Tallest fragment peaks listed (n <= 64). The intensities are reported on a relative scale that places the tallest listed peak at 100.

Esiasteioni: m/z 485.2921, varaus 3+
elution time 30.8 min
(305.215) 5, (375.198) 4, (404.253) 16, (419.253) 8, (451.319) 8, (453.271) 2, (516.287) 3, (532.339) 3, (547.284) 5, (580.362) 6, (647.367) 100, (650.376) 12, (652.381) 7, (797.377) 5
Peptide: (+304.21)-NLDAREK(+304.21) [strong, 95%]
PTMs: a TMTpro tag on the N-terminus and a TMTpro tag on K7 | Molecular formula: C50[13C]14H110N14[15N]4O19 | Precursor mass error: -0.1 ppm | Intensity explained: 79% | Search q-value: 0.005 | From protein: Bcl-2-associated transcription factor 1 (BCLAF1, Q9NYF8) | Precursor neutral mass: 1452.854 Da | Stretches of unproven order: A4-R5
Interpreted peaks: intact tag at 305.215; y4²⁺ at 404.253; b1 at 419.253; y1 at 451.319; b2 at 532.339; y2 at 580.362; b3 at 647.367

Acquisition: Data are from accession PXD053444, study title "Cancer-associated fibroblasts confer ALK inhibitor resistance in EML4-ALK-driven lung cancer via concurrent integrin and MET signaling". The analysed material came from Homo sapiens. Conditions of this sample: run type: fraction series; extract: whole proteome (no phospho-enrichment); tmt channels: vehicle (DMSO) or ALK inhibitor (AL1), monoculture or coculture with fibroblasts, 4 replicates each; fraction: 13. Proteins were subjected to digestion with trypsin. The instrument was Q Exactive.